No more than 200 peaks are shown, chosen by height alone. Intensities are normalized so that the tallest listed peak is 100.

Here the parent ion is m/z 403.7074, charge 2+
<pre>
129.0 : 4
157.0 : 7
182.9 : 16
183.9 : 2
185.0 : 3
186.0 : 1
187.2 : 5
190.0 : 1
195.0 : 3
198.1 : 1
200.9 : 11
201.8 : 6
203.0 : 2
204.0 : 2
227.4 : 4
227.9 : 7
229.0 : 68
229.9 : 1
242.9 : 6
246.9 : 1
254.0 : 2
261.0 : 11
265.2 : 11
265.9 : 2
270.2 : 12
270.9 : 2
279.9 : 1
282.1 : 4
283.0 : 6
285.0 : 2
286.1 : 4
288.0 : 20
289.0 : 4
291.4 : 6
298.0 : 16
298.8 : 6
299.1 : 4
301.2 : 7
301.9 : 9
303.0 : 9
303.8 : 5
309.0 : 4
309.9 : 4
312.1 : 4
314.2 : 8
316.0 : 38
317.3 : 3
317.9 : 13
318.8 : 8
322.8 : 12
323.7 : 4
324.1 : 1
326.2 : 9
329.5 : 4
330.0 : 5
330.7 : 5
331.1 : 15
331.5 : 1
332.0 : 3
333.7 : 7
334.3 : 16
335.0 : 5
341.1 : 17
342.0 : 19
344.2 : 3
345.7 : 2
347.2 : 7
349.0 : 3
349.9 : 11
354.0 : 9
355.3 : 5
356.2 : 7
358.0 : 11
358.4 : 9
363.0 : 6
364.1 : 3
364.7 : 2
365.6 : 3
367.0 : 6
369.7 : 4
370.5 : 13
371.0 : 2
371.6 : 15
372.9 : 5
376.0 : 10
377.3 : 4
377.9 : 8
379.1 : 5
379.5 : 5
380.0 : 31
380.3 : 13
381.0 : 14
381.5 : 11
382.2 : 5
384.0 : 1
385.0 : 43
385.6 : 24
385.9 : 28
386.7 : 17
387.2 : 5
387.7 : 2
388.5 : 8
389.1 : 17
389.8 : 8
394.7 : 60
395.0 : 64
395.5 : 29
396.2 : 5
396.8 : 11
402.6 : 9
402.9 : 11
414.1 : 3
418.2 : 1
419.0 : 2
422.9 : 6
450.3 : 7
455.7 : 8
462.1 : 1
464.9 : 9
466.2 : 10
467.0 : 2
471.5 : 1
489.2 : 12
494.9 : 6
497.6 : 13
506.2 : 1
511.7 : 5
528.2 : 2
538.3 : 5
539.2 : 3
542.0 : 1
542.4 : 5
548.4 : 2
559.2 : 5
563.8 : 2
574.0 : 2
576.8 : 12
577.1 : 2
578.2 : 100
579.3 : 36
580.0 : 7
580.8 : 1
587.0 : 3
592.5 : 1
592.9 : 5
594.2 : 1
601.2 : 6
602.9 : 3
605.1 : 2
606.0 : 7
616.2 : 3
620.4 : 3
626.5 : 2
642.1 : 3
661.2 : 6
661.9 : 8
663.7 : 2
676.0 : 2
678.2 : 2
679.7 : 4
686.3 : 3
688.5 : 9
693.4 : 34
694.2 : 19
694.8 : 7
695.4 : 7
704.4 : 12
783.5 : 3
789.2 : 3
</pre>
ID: IDLM[+15.9949]NGK (prob. 90%)
Modified residues: oxidation on M4
Molecular formula: C33H59N9O12S
Monoisotopic mass: 805.4004 Da
Precursor error: -0.2 ppm
Stretches of unproven order: N5-K7
Labelled peaks:
464.9 y4
578.2 y5
693.4 y6
229.0 b2
342.0 b3
489.2 b4
200.9 a2
395.0 precursor-H2O²⁺
579.3 y5+i
694.2 y6+i

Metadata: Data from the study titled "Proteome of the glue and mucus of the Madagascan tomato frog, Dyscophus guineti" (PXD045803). The biological material was derived from Dyscophus guineti. The study asks which proteins give the defensive skin glue of the tomato frog Dyscophus guineti its adhesive properties. Glue (dorsal skin adhesive secretion) and mucus (limb skin secretion) from three adult frogs were compared by label-free shotgun proteomics, searched against a dorsal skin transcriptome. Recorded for this sample: time: adult. Protease: trypsin. Spectrometer: Q Exactive. The fragment scans are low resolution (about ±0.5 m/z).